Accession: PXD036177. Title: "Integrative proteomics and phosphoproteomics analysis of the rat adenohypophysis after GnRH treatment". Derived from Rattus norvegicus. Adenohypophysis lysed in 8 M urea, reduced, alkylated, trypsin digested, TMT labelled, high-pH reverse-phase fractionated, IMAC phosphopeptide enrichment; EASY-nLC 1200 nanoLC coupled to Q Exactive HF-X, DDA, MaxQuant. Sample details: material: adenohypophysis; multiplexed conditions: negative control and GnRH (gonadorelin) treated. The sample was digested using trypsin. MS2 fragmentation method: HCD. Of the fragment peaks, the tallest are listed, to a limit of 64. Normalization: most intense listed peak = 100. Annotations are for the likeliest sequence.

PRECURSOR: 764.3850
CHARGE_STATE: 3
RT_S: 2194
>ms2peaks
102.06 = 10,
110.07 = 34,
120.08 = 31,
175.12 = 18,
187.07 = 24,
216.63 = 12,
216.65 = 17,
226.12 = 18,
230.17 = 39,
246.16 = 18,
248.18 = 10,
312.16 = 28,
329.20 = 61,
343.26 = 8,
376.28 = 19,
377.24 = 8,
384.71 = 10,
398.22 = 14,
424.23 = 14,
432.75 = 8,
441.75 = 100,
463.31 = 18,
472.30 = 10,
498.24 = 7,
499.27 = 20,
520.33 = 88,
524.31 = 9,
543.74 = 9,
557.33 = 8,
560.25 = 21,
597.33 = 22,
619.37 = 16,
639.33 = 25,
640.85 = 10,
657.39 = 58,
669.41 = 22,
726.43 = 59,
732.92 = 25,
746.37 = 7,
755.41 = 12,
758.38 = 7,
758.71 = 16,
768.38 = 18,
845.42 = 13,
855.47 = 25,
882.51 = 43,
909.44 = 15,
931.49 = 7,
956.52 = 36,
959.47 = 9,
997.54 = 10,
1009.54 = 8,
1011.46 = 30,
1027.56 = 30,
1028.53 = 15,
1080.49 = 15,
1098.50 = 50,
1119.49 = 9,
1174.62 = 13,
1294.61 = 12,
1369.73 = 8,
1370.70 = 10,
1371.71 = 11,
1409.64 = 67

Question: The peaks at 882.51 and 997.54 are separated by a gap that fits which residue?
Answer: The step is 115.03; aspartate (D) has residue mass 115.03 and matches it.

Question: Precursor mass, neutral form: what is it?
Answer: 2290.133 Da, i.e. (m/z − 1.00728) × 3.

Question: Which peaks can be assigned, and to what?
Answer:
ion	m/z
y1 +K[+229.1629]	376.28
y2 +S	463.31
y3 +G	520.33
y4 +H	657.39
y4++	329.20
y6 +PQ	882.51
y6++	441.75
y7 +D	997.54
y7++	499.27
y9++ +PV	597.33
y10++ +S	640.85
b1 +[+229.1629]-F	377.24
b2 +F	524.31
b3 +D	639.33
b4 +E	768.38
b6 +NE	1011.46
b7 +S	1098.50
b9 +PV	1294.61
b10 +D	1409.64
y5-NH3++	384.71
y6-H2O++	432.75
b7-H2O	1080.49
p-H2O+++	758.38
p-NH3+++	758.71
int(PQ)	226.12
int(PVD)	312.16
imm E	102.06
imm H	110.07
imm F	120.08
whole tag	230.17

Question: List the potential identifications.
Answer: [+229.1629]-FFDENESPVDPQHGSK[+229.1629]
Match confidence: secure, 99%

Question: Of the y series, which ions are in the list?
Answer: y1, y2, y3, y4, y6, y7, y9 and y10.

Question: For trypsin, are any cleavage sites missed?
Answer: No site was missed.